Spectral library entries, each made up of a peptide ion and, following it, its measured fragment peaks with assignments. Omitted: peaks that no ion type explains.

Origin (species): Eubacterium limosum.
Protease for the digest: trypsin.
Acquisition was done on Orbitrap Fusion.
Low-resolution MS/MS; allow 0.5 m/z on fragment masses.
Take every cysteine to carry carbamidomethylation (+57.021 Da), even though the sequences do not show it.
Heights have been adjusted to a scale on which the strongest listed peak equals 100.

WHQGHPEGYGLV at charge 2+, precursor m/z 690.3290
324.2=10 "b2"
452.3=4 "b3"
547.0=9 "b9(2+)"
575.3=10 "b10(2+)"
618.4=13 "a5"
628.3=3 "b5-H2O"
632.0=100 "b11(2+)"
646.3=14 "b5"
647.3=7 "b5 M+1"
681.7=18 "precursor-H2O(2+)"
716.5=2 "y7-H2O"
734.4=17 "y7"
735.4=6 "y7 M+1"
872.4=6 "b7"
873.5=3 "b7 M+1"
928.5=4 "y9"
929.4=5 "b8"
930.5=2 "b8 M+1"
1039.6=9 "y10-NH3"
1040.5=4 "y10-NH3 M+1"
1056.5=7 "y10"
1057.5=4 "y10 M+1"
1092.5=3 "b9"
1093.6=3 "b9 M+1"
Match probability: 99%

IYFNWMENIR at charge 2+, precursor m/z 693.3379
249.2=29 "a2"
277.2=21 "b2"
288.3=6 "y2"
402.3=16 "y3"
424.3=27 "b3"
425.4=8 "b3 M+1"
510.3=6 "a4"
531.3=47 "y4"
532.3=8 "y4 M+1"
555.4=87 "y8(2+)"
636.9=100 "y9(2+)"
662.3=67 "y5"
663.3=18 "y5 M+1"
707.4=15 "b5-NH3"
708.3=7 "b5-NH3 M+1"
724.4=15 "b5"
838.5=14 "b6-NH3"
848.6=74 "y6"
849.6=26 "y6 M+1"
855.4=12 "b6"
962.5=46 "y7"
963.5=19 "y7 M+1"
984.5=6 "b7"
1109.6=93 "y8"
1110.5=51 "y8 M+1"
1194.6=7 "b9-NH3"
1211.7=15 "b9"
1212.6=7 "b9 M+1"
Match probability: 99%